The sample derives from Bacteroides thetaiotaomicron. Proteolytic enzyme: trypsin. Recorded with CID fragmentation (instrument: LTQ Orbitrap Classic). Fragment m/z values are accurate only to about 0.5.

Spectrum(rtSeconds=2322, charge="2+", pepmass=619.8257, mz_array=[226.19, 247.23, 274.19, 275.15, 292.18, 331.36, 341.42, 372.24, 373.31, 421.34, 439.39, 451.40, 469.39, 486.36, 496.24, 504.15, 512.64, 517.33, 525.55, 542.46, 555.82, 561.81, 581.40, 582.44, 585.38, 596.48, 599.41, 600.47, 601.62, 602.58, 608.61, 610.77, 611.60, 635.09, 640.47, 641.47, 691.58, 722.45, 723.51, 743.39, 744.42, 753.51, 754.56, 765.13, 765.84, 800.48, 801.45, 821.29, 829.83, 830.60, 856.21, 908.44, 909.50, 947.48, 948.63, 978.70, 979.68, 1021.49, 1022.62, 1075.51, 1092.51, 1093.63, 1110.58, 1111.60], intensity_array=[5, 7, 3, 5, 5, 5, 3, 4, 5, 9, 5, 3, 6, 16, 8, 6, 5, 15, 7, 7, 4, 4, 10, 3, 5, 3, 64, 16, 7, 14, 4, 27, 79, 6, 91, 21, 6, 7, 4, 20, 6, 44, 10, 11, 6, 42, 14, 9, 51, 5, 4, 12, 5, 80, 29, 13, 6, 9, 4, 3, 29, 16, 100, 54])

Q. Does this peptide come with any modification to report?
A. No modifications to list.

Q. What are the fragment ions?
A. b2-18 (274.19), b2-17 (275.15), b2 (292.18), y3 (331.36), y7^2 (372.24), b3-18 (421.34), b3 (439.39), b4 (496.24), y5 (517.33), y10^2 (555.82), prec-18^2 (610.77), b6 (722.45), b6 13C (723.51), y7 (743.39), y7 13C (744.42), y8 (800.48), y8 13C (801.45), b8 (908.44), b8 13C (909.50), y9 (947.48), y9 13C (948.63), b9 (1021.49), b9 13C (1022.62), b10-17 (1075.51), b10 (1092.51), b10 13C (1093.63), y10 (1110.58), y10 13C (1111.60)

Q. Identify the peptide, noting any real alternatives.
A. KYFGPEGELAK (almost certain, 99%)

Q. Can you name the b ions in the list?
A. b2, b3, b4, b6, b8, b9 and b10.

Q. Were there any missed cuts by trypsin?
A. Number missed: 1, directly after K1.

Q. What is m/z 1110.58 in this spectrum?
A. mz=1110.58; ion=y10; description=the last 10 residues (YFGPEGELAK), charge 1+